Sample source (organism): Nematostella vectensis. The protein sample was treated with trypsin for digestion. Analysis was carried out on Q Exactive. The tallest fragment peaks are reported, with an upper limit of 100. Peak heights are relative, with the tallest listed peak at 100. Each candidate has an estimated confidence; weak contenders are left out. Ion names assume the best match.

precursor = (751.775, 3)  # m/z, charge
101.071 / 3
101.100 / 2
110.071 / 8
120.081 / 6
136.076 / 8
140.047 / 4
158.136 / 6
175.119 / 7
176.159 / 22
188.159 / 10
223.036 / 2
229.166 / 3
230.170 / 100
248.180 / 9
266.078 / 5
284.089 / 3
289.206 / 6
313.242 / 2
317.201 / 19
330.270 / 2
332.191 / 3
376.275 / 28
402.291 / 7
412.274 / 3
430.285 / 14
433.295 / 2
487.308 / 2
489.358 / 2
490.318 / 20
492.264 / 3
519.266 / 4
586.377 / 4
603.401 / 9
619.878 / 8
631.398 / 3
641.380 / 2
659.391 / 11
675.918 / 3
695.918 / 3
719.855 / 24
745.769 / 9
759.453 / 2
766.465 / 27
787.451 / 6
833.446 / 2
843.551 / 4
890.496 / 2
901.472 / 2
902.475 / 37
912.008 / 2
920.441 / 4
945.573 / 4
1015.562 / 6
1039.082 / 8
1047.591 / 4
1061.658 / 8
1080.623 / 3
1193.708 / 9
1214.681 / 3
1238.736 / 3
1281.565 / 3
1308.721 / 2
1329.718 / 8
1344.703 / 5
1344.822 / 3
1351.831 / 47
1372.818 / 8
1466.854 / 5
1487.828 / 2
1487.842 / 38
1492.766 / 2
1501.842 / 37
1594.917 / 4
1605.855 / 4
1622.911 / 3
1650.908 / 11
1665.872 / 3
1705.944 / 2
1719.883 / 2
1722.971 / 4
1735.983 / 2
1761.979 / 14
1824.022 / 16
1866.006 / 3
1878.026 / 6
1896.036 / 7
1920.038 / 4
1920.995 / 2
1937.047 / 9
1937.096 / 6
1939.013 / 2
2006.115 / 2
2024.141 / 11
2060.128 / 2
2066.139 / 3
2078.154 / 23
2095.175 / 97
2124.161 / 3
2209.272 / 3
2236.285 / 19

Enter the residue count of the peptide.
Peptide length = 13 residues.

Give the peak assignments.
y(1) +K[+229.1629] = 376.275; y(2) +N = 490.318; y(3) +I = 603.401; y(4) +Y = 766.465; y(6)++ +K[+229.1629]D = 619.878; y(7) +L = 1351.831; y(8) +D = 1466.854; y(9) +Q = 1594.917; y(10) +Q = 1722.971; y(11) +T = 1824.022; y(12) +I = 1937.096; b(1) +[+229.1629]-S = 317.201; b(2) +I = 430.285; b(4) +TQ = 659.391; b(5) +Q = 787.451; b(6) +D = 902.475; b(7) +L = 1015.562; b(8) +K[+229.1629] = 1372.818; b(9) +D = 1487.842; b(10) +Y = 1650.908; b(12) +IN = 1878.026; y(3)-NH3 = 586.377; y(10)-NH3 = 1705.944; b(2)-H2O = 412.274; b(4)-H2O = 641.380; a(1) = 289.206; a(2) = 402.291; a(4) = 631.398; a(5) = 759.453; a(8) = 1344.822; a(10) = 1622.911; parent-H2O+++ = 745.769; imm. Q = 101.071; imm. Y = 136.076; cleaved tag = 230.170

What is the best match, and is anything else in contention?
[+229.1629]-SITQQDLK[+229.1629]DYINK[+229.1629]
How sure: 0.99
Lower-ranked matches: -

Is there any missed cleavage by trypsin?
1, C-terminal to K8.